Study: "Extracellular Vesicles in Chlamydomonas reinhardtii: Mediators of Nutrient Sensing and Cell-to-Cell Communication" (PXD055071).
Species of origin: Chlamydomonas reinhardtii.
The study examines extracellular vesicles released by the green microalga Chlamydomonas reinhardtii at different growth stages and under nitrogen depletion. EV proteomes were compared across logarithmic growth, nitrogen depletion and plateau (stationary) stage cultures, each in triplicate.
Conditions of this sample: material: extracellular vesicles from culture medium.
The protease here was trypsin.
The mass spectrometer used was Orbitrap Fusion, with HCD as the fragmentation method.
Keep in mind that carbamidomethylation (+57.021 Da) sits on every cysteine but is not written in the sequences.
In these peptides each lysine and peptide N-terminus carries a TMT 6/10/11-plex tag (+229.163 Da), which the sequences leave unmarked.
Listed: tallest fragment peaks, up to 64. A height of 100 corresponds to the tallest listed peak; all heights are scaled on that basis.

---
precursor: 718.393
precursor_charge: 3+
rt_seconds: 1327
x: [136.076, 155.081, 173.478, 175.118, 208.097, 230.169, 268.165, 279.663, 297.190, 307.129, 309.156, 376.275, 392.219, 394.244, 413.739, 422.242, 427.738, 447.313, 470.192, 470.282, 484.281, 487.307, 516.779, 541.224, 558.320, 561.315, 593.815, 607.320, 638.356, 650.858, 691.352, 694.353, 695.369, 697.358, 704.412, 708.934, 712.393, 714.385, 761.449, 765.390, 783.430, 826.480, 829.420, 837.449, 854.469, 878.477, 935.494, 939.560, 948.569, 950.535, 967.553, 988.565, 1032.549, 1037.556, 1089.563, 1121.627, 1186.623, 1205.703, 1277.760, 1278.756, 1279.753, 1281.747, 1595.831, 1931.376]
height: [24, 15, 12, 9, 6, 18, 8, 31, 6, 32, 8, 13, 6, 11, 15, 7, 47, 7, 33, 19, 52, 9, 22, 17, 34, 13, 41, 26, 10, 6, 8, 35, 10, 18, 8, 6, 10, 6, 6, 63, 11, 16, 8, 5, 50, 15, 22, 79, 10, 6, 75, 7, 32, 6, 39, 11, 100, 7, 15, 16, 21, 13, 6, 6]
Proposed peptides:
#1 RGDPAGALPGPGLASPSFTR, confident, 99%
Chemical formula: C92[13C]4H154N27[15N]O28
Theoretical neutral mass: 2152.1592 Da
Bonds covered: 13 of 19
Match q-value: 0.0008
Protein: CRAL-TRIO domain-containing protein (CHLRE_12g527050v5, A0A2K3D4I8)
Measured neutral mass: 2152.157 Da
Peak identities: y12 = 1186.62, a8 = 939.56, b8 = 967.55, y7 = 765.39, b8(2+) = 484.28, b7 = 854.47, b7(2+) = 427.74, y12(2+) = 593.82, y11 = 1089.56, y6 = 694.35, b3 = 558.32, y10 = 1032.55, b3(2+) = 279.66, y5 = 607.32, y10(2+) = 516.78, y9 = 935.49, intact tag = 230.17, y8 = 878.48, int(PG) = 155.08, b10(2+) = 561.32, b6 = 783.43, b10 = 1121.63, b12(2+) = 638.36, prec-H2O(3+) = 712.39, y1 = 175.12, int(PGPG) = 309.16, int(LPG) = 268.17, int(PGPGL) = 422.24, y15(2+) = 714.39, b8-NH3 = 950.54, b6(2+) = 392.22, b7-NH3 = 837.45